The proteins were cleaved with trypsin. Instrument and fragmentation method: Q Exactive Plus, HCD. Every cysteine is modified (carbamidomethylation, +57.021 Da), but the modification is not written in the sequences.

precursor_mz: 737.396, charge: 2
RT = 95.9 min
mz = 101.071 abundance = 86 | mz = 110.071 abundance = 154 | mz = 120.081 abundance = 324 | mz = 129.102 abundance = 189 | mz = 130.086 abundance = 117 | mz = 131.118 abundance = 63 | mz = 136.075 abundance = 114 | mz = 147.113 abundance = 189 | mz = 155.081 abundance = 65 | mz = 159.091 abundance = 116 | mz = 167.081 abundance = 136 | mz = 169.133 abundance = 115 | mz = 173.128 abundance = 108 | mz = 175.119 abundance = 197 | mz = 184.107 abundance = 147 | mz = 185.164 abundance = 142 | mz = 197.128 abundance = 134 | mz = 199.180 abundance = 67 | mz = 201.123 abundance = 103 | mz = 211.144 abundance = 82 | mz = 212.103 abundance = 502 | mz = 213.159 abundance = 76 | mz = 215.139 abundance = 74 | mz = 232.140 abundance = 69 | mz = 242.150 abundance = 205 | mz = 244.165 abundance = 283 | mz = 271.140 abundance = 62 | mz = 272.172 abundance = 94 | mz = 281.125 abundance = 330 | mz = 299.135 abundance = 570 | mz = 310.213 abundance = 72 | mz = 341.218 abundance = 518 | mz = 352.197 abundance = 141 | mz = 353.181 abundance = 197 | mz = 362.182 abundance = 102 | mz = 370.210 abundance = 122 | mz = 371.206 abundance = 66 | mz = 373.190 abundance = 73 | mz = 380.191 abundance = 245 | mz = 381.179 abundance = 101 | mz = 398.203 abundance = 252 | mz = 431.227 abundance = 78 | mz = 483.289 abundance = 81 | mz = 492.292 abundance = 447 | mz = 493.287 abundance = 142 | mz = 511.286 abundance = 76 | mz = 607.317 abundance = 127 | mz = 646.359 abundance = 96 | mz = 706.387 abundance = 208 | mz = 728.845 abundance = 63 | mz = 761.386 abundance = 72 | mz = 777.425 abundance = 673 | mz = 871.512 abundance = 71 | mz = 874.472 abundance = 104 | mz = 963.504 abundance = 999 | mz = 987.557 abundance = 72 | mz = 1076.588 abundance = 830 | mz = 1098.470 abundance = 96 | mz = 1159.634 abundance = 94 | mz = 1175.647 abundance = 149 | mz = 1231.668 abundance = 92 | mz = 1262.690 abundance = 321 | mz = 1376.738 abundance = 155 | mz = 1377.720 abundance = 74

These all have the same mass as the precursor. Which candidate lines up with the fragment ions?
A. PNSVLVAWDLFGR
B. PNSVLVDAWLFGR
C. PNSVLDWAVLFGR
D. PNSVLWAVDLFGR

PNSVLWAVDLFGR, choice D.

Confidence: very high, 99%
Identified fragments: 120.081 [imm(F)], 159.091 [imm(W)], 175.119 [y1], 184.107 [a2], 185.164 [internal VL-CO], 212.103 [b2], 213.159 [internal VL], 232.140 [y2], 271.140 [a3], 281.125 [b3-H2O], 299.135 [b3], 362.182 [y3-NH3], 370.210 [a4], 371.206 [internal LWA], 380.191 [b4-H2O], 381.179 [b4-NH3], 398.203 [b4], 483.289 [a5], 492.292 [y4], 511.286 [b5], 607.317 [y5], 706.387 [y6], 777.425 [y7], 963.504 [y8], 1076.588 [y9], 1175.647 [y10], 1262.690 [y11], 1376.738 [y12]